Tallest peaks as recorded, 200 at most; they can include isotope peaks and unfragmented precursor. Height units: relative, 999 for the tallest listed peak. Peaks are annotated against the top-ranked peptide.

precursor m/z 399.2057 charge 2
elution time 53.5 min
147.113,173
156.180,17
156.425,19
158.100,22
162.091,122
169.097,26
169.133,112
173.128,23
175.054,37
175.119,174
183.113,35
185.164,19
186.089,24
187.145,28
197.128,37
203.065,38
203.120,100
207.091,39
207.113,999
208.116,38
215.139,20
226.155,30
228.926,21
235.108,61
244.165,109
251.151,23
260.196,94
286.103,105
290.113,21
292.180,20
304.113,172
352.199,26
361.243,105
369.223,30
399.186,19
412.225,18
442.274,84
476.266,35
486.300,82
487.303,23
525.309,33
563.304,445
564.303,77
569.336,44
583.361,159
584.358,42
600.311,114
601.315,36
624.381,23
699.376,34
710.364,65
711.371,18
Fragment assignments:
* 147.113 = y_1
* 187.145 = int(TL-CO)
* 197.128 = int(TL-H2O)
* 203.065 = int(SD)
* 207.113 = a_2
* 208.116 = a_2 isotope
* 215.139 = int(TL)
* 235.108 = b_2
* 260.196 = y_2
* 286.103 = int(SDT-H2O)
* 304.113 = int(SDT)
* 361.243 = y_3
* 476.266 = y_4
* 563.304 = y_5
* 564.303 = y_5 isotope
* 710.364 = y_6
* 711.371 = y_6 isotope
ID: SFSDTLK - very high, 99%
Calculated monoisotopic mass: 796.3967 Da
Precursor error: +0.2 ppm
Cleavages seen: 6 of 6
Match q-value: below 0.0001
Source protein: Programmed cell death protein 10 (PDCD10, Q9BUL8)
Location: 173-179
Taxon: Homo sapiens

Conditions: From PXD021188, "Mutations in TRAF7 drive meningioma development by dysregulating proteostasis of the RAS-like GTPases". Origin (species): Homo sapiens. Experimental condition: material: primary meningeal cells; extract: tryptic digest, total proteome. The peptides result from digestion with trypsin. These spectra were measured on Q Exactive HF.